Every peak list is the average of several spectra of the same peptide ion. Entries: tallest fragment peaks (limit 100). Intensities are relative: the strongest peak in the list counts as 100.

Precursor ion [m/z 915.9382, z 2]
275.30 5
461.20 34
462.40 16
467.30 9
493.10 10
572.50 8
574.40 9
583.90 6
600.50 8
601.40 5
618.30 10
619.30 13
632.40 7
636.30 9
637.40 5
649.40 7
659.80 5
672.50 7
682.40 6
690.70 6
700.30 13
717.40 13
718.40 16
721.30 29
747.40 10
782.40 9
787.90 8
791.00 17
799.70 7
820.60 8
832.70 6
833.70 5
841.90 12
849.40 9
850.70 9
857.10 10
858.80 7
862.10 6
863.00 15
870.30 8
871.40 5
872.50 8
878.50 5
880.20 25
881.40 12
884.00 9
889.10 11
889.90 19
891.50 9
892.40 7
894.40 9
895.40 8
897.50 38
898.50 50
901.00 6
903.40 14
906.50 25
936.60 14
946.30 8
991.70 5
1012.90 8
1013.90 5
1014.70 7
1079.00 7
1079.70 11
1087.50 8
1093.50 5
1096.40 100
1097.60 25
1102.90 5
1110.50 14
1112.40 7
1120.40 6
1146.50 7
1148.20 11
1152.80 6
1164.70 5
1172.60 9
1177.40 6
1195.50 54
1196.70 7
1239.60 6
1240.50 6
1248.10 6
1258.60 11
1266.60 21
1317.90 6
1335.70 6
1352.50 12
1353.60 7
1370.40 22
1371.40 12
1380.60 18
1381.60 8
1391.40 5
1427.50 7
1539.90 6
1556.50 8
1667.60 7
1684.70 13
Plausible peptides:
1. SYSLNAVC[+57.0215]SQFLGEQK	very strong
Molecular formula: C79H123N21O27S; Explained intensity: 42%; Taxon: Schizosaccharomyces pombe; Stretches of unproven order: C8-S9
What each peak is: 461.20 y4 | 574.40 y5 | 618.30 b6-H2O | 619.30 b6-NH3 | 636.30 b6 | 690.70 y12++ | 717.40 b7-H2O | 718.40 b7-NH3 | 721.30 y6 | 747.40 y13++ | 791.00 y14++ | 849.40 y7 | 872.50 y15++ | 1093.50 b10-NH3 | 1096.40 y9 | 1097.60 y9 isotope | 1110.50 b10 | 1195.50 y10 | 1196.70 y10 isotope | 1239.60 b11-H2O | 1240.50 b11-NH3 | 1266.60 y11 | 1352.50 b12-H2O | 1380.60 y12 | 1381.60 y12 isotope | 1427.50 b13 | 1556.50 b14 | 1667.60 b15-NH3 | 1684.70 b15

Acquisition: The sample was taken from Schizosaccharomyces pombe. These are CID spectra. Fragment m/z values are accurate only to about 0.5.